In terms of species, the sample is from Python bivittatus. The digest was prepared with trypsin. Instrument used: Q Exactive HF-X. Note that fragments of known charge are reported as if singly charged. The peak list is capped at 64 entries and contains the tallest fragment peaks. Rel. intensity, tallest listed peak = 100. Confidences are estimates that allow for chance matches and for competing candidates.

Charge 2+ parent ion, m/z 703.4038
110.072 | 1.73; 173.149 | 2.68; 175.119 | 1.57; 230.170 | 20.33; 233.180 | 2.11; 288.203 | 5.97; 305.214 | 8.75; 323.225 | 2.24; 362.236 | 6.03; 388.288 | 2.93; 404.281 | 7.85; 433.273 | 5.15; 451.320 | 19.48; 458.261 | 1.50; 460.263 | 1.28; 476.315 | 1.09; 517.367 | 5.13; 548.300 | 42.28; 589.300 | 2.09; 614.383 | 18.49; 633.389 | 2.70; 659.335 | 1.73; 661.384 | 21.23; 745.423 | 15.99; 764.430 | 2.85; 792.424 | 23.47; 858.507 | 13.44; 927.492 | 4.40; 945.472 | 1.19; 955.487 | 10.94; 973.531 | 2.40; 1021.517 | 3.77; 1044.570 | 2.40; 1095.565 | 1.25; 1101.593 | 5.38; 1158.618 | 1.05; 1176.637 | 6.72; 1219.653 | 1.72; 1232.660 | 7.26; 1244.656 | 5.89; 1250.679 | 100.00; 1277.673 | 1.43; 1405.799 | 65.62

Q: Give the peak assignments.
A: whole tag at 305.21, b1+ at 362.24, b2+ at 433.27, y1+ at 451.32, b3+ at 548.30, y2+ at 614.38, a4+ at 633.39, b4+ at 661.38, y3+ at 745.42, a5+ at 764.43, b5+ at 792.42, y4+ at 858.51, a6+ at 927.49, b6+ at 955.49, y5+ at 973.53, y6+ at 1044.57, precursor+ at 1405.80

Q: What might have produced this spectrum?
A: [TMTpro]-GADIMYK[TMTpro]
Confidence: almost certain
Could also be: none in contention